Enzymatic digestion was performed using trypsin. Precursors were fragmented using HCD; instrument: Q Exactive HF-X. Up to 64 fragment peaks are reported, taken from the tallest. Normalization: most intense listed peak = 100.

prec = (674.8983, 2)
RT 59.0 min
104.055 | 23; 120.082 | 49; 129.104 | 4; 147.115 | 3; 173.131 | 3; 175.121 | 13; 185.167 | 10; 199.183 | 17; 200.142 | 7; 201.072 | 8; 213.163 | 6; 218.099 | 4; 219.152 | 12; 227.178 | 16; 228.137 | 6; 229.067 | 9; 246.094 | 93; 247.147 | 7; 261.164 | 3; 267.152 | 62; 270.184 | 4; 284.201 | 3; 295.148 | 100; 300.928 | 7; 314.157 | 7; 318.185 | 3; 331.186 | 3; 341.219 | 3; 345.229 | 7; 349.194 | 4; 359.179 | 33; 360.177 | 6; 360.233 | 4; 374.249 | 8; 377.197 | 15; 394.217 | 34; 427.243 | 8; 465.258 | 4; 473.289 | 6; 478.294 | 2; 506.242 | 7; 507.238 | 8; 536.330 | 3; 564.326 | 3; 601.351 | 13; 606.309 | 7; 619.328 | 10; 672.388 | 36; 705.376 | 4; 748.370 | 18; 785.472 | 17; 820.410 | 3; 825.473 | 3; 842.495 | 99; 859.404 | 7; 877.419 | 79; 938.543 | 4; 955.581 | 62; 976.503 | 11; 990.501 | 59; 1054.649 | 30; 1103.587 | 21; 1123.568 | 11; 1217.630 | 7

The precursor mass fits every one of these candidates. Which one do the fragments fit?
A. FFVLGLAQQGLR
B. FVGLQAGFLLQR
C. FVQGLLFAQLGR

The answer is A. Ion types: b and y; matched: 13 for A, 3 for B and 5 for C.

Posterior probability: 99%
Peak identities:
- y1, 175.12
- y3, 345.23
- y4, 473.29
- y5, 601.35
- y6, 672.39
- y7, 785.47
- y8, 842.50
- y9, 955.58
- y9^2, 478.29
- y10, 1054.65
- b2, 295.15
- b3, 394.22
- b5, 564.33
- y8-NH3, 825.47
- a2, 267.15
- a5, 536.33
- internal VL-CO, 185.17
- internal VL, 213.16
- internal FV-CO, 219.15
- internal FV, 247.15
- internal VLG, 270.18
- internal LGL, 284.20
- internal FVL, 360.23
- imm. F, 120.08